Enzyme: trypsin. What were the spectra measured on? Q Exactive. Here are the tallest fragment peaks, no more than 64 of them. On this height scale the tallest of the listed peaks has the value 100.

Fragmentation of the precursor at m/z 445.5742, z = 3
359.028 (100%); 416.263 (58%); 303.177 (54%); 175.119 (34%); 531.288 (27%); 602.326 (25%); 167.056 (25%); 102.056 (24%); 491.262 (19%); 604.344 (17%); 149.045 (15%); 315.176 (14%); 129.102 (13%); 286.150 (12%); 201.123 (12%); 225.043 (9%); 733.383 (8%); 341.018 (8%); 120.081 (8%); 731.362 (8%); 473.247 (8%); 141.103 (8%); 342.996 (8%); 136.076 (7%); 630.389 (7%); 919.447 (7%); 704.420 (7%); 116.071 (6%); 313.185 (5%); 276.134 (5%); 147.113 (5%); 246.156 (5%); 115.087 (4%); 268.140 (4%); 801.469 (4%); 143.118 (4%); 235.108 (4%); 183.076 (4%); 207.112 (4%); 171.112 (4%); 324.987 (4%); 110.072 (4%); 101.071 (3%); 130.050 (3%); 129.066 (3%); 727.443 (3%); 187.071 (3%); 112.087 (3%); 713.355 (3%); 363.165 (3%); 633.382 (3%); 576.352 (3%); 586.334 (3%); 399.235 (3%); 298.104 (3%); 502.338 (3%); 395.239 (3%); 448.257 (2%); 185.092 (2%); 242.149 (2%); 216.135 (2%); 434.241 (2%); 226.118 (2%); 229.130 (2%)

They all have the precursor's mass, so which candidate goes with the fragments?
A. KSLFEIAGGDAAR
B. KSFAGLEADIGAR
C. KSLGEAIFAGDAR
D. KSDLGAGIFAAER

Candidate B, KSFAGLEADIGAR.

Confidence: 99%
Peak annotations:
y1 175.12
y2 246.16
y3 303.18
y4 416.26
y5 531.29
y6 602.33
y7 731.36
b2 216.14
b4 434.24
b5 491.26
b6 604.34
b7 733.38
b9 919.45
y2-NH3 229.13
y3-NH3 286.15
y4-NH3 399.24
y7-H2O 713.36
b5-H2O 473.25
b6-H2O 586.33
a6 576.35
AG-CO internal 101.07
AG internal 129.07
GL-CO internal 143.12
GL internal 171.11
AD internal 187.07
SF-CO internal 207.11
SF internal 235.11
AGL internal 242.15
FAG internal 276.13
SFAG internal 363.17
immonium E 102.06
immonium R-NH3 112.09
immonium F 120.08